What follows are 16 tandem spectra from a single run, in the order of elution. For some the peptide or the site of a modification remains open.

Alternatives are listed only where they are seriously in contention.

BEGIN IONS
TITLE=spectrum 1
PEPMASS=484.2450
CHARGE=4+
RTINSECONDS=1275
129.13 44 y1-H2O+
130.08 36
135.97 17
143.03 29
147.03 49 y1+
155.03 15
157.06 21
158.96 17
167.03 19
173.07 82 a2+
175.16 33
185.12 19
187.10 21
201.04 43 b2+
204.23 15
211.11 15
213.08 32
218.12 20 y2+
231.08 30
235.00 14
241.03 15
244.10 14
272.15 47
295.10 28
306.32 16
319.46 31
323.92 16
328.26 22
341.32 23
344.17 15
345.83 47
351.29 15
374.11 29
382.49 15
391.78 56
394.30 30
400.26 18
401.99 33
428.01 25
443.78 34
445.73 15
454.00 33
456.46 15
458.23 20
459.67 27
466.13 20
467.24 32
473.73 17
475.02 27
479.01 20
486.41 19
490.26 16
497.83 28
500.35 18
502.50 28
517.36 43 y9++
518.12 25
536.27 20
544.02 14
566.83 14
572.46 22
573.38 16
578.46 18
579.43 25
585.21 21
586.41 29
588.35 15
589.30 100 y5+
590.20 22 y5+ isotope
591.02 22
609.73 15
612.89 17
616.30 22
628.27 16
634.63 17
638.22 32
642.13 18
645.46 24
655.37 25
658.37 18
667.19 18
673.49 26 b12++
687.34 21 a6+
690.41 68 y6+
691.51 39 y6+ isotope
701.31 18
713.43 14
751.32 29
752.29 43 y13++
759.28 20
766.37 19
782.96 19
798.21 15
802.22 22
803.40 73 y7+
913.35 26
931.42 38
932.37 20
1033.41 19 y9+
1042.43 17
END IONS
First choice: AEETQRSVN[+0.9840]DLTSQRAK [98%]

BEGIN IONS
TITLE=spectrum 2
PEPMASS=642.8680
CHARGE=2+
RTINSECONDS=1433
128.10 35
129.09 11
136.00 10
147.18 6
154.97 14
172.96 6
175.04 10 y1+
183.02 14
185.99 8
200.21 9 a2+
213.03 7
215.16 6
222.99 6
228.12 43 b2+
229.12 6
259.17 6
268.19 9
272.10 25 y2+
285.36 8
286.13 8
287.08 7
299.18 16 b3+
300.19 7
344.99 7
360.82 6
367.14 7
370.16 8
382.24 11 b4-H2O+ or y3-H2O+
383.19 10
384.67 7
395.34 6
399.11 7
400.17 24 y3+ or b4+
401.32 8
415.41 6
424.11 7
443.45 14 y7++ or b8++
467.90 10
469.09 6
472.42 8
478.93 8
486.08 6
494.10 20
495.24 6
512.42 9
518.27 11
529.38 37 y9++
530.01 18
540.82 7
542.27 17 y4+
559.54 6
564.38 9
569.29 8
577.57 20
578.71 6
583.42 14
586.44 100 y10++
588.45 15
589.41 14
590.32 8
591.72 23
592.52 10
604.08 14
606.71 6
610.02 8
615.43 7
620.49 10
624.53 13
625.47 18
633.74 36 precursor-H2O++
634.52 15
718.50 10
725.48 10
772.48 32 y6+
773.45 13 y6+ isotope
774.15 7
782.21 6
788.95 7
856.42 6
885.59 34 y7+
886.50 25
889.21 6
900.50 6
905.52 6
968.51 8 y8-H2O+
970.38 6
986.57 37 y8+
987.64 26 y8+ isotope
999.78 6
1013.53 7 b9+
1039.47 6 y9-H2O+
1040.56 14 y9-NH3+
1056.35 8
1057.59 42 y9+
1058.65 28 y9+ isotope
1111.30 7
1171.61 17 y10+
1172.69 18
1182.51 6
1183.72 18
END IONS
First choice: INATLETK[+14.0157]QPR [85%]

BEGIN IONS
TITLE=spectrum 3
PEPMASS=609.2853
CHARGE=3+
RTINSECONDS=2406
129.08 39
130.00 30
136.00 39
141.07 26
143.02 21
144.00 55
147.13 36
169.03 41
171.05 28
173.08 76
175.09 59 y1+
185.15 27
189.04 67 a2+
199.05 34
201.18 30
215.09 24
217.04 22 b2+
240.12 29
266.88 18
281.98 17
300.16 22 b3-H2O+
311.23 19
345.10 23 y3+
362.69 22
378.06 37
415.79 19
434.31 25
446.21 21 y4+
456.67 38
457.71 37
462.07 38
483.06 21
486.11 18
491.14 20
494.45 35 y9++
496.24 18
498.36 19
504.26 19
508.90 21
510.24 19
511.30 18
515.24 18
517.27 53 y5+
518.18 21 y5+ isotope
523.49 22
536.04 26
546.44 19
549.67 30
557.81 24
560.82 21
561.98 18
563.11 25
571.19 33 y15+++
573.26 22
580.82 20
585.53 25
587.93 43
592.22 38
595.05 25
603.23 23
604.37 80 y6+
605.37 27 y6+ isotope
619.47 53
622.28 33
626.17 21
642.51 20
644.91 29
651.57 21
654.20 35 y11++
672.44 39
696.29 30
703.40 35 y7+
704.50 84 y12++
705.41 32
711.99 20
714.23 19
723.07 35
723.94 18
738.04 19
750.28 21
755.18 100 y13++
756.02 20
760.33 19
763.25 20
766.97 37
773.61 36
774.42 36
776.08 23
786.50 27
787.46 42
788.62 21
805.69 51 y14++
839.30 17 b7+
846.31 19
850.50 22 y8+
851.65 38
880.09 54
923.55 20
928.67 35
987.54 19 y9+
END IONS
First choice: DTTTTTW[+31.9898]HM[+15.9949]VSATVAR [90%]

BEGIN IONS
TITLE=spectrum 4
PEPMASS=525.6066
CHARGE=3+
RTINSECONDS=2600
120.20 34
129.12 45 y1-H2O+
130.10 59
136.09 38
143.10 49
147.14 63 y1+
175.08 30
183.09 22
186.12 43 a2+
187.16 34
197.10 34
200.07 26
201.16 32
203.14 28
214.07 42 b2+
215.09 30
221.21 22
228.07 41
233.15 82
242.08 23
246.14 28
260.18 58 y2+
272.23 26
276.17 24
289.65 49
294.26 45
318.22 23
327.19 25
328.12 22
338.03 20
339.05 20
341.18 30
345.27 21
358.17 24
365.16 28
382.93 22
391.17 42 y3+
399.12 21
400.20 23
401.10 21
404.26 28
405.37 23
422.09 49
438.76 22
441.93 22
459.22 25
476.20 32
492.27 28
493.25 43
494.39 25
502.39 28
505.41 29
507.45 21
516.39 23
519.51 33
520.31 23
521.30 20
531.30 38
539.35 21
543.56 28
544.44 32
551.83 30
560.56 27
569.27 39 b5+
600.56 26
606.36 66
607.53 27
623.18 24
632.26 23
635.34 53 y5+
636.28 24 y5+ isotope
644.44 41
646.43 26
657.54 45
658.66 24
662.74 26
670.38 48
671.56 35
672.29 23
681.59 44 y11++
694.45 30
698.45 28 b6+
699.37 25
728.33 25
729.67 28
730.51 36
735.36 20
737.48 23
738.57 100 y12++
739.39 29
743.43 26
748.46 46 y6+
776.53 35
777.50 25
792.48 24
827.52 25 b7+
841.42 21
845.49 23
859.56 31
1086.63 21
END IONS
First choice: VNVK[+14.0157]NEEIDEMIK [80%] or LNHQLEGLTFQM[+15.9949]K [5%] or VNVKNE[+14.0157]EIDEMIK [5%]

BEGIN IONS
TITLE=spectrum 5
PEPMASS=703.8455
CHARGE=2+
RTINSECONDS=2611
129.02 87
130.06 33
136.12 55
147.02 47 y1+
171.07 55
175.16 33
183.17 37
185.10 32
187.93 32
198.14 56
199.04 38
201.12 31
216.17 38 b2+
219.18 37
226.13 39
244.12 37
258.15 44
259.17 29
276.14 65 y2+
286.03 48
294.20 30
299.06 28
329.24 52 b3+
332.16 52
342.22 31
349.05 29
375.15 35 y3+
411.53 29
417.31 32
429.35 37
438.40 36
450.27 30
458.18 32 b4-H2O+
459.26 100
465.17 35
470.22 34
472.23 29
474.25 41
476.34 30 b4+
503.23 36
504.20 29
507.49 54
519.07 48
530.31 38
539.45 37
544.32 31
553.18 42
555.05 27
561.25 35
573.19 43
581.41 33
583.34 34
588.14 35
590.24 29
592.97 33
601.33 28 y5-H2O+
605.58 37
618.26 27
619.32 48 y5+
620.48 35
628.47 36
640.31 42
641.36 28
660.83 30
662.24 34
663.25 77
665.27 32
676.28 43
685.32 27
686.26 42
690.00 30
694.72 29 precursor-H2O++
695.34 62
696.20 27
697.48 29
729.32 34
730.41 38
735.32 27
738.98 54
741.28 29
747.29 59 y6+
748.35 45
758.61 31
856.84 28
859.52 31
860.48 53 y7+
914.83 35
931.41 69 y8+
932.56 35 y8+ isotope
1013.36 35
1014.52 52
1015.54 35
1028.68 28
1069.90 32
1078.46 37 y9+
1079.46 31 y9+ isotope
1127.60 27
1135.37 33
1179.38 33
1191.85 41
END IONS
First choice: QSIM[+15.9949]AIQN[+0.9840]EVEK [80%] or QSIM[+15.9949]AIQ[+0.9840]NEVEK [15%]
These differ only in where the modification sits.

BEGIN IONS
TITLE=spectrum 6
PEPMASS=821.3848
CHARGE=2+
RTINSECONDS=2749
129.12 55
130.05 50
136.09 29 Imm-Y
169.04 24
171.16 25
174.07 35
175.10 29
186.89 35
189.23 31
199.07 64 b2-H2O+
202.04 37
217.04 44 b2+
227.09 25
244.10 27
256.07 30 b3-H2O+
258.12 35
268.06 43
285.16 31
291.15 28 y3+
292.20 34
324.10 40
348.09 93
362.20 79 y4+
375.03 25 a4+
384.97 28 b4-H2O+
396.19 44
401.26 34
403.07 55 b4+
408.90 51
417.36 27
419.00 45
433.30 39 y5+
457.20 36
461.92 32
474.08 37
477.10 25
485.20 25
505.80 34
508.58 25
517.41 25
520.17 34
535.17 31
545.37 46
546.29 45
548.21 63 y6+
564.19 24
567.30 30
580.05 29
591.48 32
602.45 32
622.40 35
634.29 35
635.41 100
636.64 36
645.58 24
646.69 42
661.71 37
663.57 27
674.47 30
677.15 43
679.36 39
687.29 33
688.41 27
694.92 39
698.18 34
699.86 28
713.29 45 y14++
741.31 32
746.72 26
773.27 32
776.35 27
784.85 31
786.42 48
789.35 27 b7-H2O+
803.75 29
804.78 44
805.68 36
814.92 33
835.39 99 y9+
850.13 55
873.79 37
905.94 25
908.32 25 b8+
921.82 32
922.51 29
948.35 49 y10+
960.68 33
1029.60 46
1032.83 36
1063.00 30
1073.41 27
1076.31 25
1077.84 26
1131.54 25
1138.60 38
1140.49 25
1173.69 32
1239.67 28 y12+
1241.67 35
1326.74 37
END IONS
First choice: DTGEYQITVSN[+0.9840]AAGSK [98%]

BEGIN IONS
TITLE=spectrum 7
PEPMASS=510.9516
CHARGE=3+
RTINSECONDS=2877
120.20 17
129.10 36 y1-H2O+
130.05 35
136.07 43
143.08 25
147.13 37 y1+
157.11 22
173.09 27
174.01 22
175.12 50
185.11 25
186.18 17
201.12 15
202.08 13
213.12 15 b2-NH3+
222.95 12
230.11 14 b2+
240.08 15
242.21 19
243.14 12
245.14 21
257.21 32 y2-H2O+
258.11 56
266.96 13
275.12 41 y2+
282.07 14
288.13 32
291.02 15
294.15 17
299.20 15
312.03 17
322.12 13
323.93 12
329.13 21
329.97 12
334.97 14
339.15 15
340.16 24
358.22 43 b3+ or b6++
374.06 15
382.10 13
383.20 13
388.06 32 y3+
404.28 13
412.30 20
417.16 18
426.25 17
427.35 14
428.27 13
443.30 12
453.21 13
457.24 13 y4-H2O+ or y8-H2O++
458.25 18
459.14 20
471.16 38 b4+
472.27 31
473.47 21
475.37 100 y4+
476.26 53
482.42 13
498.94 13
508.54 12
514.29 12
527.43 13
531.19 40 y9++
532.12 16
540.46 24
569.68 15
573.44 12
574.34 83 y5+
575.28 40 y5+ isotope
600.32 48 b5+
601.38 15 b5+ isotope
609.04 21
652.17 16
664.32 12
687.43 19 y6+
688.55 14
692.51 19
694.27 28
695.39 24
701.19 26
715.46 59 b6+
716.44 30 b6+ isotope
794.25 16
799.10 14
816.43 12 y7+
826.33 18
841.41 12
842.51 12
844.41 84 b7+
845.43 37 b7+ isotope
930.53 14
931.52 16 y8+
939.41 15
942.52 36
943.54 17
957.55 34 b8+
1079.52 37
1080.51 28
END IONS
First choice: SK[+14.0157]QLEDELVSLQK [90%]

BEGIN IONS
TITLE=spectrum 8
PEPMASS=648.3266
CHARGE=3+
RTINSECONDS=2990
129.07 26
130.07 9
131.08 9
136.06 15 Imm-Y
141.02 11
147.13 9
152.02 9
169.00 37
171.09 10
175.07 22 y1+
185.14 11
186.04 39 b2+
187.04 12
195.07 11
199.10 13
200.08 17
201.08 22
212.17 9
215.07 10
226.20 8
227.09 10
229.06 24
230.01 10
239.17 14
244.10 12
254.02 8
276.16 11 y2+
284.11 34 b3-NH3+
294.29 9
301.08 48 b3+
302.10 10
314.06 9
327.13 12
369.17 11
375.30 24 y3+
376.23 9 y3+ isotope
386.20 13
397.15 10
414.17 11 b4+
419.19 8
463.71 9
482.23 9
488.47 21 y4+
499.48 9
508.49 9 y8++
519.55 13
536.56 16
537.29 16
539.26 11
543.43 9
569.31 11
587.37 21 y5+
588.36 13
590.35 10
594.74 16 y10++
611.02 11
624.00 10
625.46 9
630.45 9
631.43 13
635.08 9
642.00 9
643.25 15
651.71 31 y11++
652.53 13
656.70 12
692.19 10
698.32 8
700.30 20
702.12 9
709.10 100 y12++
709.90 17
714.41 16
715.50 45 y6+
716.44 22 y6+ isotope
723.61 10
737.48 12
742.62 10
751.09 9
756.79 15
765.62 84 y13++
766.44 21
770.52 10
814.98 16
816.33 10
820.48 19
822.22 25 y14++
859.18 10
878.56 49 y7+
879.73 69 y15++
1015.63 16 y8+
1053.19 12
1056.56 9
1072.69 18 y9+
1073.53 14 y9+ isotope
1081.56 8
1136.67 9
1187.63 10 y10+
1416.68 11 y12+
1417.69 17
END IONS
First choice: GQDLIDNN[+0.9840]GHYQVIVTR [95%]

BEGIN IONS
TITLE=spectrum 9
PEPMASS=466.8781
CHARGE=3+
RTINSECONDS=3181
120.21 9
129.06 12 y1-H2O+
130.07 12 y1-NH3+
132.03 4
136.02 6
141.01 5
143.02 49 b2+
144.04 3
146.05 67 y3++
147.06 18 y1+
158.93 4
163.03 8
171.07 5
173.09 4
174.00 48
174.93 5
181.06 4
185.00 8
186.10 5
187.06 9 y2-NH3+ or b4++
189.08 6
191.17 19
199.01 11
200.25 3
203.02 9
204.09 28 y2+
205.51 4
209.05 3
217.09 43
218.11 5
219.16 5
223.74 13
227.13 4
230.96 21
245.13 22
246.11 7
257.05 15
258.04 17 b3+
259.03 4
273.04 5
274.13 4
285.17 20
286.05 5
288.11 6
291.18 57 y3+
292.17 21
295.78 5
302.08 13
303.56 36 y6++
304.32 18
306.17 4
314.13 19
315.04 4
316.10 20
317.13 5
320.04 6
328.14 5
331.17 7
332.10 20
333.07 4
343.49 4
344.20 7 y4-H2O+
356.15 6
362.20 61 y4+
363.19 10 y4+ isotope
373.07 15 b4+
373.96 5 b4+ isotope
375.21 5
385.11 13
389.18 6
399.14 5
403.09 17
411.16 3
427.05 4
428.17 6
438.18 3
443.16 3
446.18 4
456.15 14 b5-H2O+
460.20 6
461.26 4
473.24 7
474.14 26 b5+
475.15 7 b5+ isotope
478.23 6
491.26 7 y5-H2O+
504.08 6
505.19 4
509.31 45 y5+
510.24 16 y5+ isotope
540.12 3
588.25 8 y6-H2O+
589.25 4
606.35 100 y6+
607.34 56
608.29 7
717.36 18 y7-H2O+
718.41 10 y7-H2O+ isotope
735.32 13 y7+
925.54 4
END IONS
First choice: AADDTW[+3.9949]EPFASGK [85%]

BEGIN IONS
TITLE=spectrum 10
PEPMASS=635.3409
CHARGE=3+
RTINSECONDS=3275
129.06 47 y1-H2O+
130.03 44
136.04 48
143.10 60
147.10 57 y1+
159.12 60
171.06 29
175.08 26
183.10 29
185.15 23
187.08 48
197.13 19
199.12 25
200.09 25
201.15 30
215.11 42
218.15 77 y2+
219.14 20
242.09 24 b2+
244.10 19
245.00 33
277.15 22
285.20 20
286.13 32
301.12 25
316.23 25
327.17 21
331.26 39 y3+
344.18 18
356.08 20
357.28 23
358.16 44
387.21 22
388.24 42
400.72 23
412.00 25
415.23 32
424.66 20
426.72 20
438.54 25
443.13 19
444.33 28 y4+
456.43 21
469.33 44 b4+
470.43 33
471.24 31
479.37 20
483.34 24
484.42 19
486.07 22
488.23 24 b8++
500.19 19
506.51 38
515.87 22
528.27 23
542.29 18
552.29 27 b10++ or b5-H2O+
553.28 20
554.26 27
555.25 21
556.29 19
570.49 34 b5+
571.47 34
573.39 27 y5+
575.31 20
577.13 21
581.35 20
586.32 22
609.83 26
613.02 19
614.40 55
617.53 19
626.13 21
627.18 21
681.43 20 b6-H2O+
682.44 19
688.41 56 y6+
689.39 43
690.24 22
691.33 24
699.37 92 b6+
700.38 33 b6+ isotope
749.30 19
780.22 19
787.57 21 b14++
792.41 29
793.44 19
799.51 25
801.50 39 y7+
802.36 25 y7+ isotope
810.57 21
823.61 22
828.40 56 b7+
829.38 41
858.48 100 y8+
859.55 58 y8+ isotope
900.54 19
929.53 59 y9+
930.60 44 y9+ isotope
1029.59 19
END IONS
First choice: VK[+14.0157]NLTEEM[+15.9949]AGLDEIIAK [85%]

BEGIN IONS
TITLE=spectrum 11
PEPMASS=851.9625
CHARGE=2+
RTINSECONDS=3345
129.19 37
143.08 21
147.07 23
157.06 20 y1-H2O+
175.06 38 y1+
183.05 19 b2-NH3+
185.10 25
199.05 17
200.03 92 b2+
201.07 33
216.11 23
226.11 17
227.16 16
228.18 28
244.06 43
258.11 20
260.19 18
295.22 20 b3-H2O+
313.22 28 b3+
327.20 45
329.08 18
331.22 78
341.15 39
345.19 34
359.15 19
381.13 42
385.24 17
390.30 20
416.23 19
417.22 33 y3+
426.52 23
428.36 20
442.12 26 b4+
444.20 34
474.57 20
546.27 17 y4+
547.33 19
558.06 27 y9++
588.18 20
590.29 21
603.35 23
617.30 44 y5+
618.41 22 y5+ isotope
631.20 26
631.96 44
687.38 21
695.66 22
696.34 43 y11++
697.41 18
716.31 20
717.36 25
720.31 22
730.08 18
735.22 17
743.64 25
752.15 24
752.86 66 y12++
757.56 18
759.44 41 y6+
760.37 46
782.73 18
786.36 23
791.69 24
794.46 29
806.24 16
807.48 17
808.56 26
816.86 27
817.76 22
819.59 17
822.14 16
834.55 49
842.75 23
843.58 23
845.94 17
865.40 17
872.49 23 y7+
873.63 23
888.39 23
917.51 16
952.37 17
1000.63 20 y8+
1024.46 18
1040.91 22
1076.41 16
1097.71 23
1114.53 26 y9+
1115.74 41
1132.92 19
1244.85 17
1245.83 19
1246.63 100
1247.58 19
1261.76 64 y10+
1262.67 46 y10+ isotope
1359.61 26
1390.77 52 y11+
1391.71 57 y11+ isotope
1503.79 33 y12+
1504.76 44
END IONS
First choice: AQLEFNQIK[+14.0157]AEIER [90%]

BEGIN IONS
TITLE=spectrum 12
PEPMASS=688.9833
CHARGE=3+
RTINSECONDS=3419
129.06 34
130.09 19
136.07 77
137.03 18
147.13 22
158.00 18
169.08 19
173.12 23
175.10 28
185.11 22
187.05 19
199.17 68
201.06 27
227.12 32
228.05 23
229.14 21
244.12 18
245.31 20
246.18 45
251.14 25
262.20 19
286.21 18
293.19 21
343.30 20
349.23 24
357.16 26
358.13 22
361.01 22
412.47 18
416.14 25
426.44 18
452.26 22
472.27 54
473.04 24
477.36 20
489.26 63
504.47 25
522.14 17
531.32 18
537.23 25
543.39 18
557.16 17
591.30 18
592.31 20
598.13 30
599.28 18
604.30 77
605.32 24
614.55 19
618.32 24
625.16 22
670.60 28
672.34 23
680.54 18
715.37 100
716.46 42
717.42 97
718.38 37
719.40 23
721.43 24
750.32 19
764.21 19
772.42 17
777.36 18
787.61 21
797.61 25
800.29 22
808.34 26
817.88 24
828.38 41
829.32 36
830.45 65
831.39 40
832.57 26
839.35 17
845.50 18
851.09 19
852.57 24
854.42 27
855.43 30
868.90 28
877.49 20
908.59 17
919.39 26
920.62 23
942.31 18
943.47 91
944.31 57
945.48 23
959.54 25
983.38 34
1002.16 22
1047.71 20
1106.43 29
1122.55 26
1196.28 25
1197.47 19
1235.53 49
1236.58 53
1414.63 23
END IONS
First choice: not identified

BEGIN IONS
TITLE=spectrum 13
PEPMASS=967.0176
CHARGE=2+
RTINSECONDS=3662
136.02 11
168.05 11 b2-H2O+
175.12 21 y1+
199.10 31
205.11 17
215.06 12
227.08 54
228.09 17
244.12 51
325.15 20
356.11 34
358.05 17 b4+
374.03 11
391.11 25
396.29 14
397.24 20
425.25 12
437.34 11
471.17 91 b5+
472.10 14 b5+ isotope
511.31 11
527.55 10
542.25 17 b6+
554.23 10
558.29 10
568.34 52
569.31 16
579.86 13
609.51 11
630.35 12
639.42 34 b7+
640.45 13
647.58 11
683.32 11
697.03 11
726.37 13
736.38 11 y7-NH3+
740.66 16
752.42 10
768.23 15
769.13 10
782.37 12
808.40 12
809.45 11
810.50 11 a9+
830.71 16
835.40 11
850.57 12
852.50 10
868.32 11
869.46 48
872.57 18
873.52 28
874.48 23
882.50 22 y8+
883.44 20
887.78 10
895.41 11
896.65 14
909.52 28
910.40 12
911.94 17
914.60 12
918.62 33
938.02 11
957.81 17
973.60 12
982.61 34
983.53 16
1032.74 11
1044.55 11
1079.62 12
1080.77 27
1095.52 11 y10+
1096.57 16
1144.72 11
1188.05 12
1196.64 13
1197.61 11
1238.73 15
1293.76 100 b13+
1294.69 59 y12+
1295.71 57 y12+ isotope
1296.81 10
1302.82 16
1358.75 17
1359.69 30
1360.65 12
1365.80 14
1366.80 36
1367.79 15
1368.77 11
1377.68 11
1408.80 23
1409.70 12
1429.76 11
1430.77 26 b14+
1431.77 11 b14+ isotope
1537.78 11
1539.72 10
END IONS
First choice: NATALAPGK[+14.0157]NVEIHAEGAR [85%]

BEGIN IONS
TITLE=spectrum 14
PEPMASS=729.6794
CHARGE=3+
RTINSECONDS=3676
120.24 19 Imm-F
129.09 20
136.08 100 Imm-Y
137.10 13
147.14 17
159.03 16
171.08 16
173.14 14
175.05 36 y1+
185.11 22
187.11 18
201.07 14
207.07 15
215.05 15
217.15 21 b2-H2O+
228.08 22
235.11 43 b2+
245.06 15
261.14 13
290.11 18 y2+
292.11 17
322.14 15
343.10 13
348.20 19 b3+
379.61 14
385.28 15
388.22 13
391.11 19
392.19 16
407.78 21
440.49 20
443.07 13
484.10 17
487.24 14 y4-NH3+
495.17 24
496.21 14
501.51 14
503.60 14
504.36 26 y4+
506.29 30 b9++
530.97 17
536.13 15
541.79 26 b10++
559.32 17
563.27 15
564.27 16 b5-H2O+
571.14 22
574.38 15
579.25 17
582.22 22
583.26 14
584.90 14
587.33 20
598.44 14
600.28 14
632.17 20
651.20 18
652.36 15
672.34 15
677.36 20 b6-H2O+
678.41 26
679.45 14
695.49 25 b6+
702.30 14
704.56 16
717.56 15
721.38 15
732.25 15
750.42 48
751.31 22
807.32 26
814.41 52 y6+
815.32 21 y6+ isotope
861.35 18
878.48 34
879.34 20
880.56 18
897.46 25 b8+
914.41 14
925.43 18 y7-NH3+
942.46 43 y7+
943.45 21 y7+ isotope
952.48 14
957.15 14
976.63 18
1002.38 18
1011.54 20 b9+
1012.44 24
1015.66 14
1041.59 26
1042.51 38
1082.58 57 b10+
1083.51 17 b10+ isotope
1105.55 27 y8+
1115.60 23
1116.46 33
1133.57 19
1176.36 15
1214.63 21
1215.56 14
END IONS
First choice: PHIFSISDNAYQYM[+15.9949]LTDR [99%]

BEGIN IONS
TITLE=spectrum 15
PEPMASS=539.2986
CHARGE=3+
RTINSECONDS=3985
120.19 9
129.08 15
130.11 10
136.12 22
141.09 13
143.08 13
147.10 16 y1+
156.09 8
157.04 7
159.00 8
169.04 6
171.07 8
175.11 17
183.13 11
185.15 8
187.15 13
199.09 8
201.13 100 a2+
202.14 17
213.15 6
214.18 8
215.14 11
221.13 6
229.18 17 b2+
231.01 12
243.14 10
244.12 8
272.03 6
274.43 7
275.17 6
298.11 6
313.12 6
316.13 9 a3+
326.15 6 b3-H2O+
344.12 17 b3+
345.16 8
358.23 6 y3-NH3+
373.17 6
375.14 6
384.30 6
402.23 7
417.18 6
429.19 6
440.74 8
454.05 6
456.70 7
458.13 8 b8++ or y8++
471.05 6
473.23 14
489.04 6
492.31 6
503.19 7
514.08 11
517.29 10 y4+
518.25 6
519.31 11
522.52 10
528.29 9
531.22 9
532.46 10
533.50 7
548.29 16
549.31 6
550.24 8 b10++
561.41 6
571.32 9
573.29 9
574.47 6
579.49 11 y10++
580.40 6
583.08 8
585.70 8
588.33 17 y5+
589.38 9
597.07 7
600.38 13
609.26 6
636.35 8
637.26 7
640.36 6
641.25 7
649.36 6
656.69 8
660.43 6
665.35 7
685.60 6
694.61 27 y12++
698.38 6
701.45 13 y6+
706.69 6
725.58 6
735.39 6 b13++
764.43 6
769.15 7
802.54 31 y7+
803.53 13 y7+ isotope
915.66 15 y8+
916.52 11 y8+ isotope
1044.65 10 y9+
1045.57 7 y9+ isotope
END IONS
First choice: DIDDLELTLAK[+14.0157]VEK [85%]

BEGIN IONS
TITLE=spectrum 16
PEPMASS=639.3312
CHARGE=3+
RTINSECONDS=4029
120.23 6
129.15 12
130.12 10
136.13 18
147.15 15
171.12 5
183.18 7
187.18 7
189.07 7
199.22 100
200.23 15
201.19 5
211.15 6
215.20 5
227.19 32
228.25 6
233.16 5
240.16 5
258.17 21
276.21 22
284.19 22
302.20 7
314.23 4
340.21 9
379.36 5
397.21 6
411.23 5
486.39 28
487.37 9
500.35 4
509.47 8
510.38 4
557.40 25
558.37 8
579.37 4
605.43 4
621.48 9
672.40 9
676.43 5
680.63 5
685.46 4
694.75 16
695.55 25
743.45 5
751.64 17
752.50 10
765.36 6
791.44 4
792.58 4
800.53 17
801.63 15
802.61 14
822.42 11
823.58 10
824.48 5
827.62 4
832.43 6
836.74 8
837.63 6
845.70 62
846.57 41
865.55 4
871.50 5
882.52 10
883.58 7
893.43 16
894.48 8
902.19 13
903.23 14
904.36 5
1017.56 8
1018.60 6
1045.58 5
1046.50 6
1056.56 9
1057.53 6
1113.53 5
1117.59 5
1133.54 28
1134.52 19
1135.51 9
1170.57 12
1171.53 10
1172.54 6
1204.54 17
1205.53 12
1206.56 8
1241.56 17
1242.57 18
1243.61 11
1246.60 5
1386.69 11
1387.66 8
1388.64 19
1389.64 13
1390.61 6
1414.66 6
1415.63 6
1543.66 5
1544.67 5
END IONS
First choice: no confident match

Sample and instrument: Organism of origin: Homo sapiens. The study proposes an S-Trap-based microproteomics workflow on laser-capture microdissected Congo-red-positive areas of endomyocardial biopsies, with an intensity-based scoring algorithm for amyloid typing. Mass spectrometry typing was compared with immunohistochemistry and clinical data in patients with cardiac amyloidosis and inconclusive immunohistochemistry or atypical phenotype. Recorded for this sample: material: endomyocardial biopsy, amyloid-rich microdissected area; clinical group: cardiac amyloidosis; extract: S-Trap tryptic digest. Peptides were produced with trypsin as the protease. The instrument was Orbitrap Fusion, and the fragmentation method was HCD. Low-resolution MS/MS; allow 0.5 m/z on fragment masses.